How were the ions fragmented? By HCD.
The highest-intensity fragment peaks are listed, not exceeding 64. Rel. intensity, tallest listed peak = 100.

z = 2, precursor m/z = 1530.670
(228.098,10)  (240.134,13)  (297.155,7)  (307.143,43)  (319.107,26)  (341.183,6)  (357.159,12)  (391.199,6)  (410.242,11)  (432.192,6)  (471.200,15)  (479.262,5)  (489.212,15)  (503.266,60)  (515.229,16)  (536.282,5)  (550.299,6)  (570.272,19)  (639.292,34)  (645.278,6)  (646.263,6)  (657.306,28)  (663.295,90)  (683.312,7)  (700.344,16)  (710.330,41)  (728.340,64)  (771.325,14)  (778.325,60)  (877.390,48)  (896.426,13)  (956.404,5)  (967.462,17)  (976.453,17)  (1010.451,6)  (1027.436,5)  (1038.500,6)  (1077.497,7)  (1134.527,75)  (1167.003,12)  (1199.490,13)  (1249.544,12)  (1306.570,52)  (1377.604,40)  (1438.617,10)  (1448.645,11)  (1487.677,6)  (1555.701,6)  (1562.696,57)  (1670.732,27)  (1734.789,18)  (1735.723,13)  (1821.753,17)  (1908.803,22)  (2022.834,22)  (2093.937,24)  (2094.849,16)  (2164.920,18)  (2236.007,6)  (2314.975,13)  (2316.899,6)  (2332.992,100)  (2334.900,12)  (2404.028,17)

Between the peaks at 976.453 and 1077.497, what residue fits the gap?
Gap of 101.044 observed, consistent with residue mass 101.048 for threonine (T).

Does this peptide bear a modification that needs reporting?
Yes, carbamidomethylation on C3, carbamidomethylation on C29 and carbamidomethylation on C32.

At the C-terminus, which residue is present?
Lysine, written K.

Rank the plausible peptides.
SAC[+57.0215]LGPAAPAAANSSGDGGAAGDGTVVDC[+57.0215]PVC[+57.0215]K (99%)

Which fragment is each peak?
240.134 = int. PAA, 297.155 = int. GPAA, 307.143 = y2, 319.107 = b3, 357.159 = int. C[+57.0215]PV, 432.192 = b4, 471.200 = b5-H2O, 479.262 = int. PAAPAA, 489.212 = b5, 503.266 = y4, 639.292 = b7-H2O, 646.263 = y5-NH3, 657.306 = b7, 663.295 = y5, 700.344 = a8, 710.330 = b8-H2O, 728.340 = b8, 778.325 = y6, 877.390 = y7, 896.426 = b10, 967.462 = b11, 976.453 = y8, 1038.500 = b12, 1077.497 = y9, 1134.527 = y10, 1167.003 = y25^2, 1249.544 = y11, 1306.570 = y12, 1377.604 = y13, 1448.645 = y14, 1487.677 = y15-H2O, 1555.701 = b18, 1562.696 = y16, 1821.753 = y19, 1908.803 = y20, 2022.834 = y21, 2164.920 = y23, 2314.975 = y25-H2O, 2332.992 = y25, 2404.028 = y26

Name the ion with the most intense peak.
The ion y25 accounts for m/z 2332.992: the last 25 residues (PAAANSSGDGGAAGDGTVVDCPVCK), charge 1+.

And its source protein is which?
Transcription intermediary factor 1-beta (TRIM28, Q13263), residues 89 to 121.

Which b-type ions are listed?
b3, b4, b5, b7, b8, b10, b11, b12 and b18.